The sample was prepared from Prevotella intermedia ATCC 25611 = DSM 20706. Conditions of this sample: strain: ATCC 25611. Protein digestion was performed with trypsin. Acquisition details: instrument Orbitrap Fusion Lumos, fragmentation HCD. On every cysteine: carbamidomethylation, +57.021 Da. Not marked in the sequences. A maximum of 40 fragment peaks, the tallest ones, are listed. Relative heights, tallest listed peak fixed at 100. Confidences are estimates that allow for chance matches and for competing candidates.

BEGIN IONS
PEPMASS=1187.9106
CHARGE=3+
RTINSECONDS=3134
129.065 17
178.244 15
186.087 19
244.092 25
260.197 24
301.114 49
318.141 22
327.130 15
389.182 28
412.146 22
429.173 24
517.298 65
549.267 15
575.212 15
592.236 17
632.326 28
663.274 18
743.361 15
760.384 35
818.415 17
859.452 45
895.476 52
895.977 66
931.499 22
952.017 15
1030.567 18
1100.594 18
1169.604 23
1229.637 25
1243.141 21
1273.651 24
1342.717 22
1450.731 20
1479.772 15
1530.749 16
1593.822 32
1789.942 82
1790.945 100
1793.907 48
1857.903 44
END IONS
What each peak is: {"b2": 129.065, "internal GQ": 186.087, "b3": 244.092, "y2": 260.197, "b4": 301.114, "b5-17": 412.146, "b5": 429.173, "y5": 517.298, "b6-17": 575.212, "b6": 592.236, "y6": 632.326, "b7": 663.274, "y7-17": 743.361, "y7": 760.384, "y8": 859.452, "y17^2": 895.476, "y17^2 M+1": 895.977, "y18^2": 952.017, "y10": 1100.594, "y22^2": 1169.604, "y11": 1229.637, "y23^2": 1243.141, "y12": 1342.717, "y13": 1479.772, "y15": 1593.822, "y17": 1789.942, "y17 M+1": 1790.945}
Sequences that fit:
1. GADGQYAAEDVFGTYNLPVGGHLEQIVQDGAEIK - 0.99
Monoisotopic mass: 3560.7060 Da
Matched intensity: 75%
Bonds covered: 20 of 33
Organism: Prevotella intermedia
Precursor neutral mass: 3560.710 Da